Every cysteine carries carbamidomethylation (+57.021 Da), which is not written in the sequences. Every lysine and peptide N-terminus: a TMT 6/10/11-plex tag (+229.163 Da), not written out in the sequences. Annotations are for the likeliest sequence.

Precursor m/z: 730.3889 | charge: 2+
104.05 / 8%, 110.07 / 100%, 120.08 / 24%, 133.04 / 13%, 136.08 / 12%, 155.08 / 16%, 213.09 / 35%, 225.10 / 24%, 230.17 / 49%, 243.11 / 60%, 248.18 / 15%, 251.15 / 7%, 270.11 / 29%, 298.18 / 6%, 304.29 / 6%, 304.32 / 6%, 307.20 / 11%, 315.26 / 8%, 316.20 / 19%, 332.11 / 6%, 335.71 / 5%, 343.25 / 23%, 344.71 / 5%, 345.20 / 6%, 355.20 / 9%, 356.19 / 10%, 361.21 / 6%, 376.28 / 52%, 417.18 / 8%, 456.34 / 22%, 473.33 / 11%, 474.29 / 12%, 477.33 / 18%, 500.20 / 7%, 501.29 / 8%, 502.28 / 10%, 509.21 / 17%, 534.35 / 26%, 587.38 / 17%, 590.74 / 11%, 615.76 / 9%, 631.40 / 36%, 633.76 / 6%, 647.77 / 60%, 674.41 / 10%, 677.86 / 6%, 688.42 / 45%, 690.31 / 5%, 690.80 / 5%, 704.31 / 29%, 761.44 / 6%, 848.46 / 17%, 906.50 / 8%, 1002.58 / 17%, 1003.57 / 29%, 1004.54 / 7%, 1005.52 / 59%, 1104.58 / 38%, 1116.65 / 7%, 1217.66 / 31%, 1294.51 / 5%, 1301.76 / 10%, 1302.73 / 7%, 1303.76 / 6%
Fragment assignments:
- 243.11: y2 +HS
- 356.19: y3 +L
- 361.21: b1 +M
- 474.29: b2 +L
- 587.38: b3 +I
- 674.41: b4 +S
- 761.44: b5 +S
- 1005.52: b7 +ED
- 1104.58: b8 +V
- 1217.66: b9 +L
- 677.86: b10^2 +H
- 225.10: y2-H2O
- 332.11: internal-SED
- 104.05: M immonium
- 110.07: H immonium
- 230.17: intact tag
Sequence: MLISSEDVLHS
Chance of being right: 99%
Formula: C60[13C]4H107N14[15N]O21S
Monoisotopic mass: 1458.7591 Da
Precursor mass error: +2.8 ppm
Share of listed intensity explained: 37%
Bond coverage: 9 of 10
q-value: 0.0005
Measured neutral mass: 1458.763 Da
Termini: one end was not made by the enzyme

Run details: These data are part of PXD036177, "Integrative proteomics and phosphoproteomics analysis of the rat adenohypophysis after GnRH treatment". In terms of species, the sample is from Rattus norvegicus. Proteins were proteolysed with trypsin. Instrument: Q Exactive HF, HCD.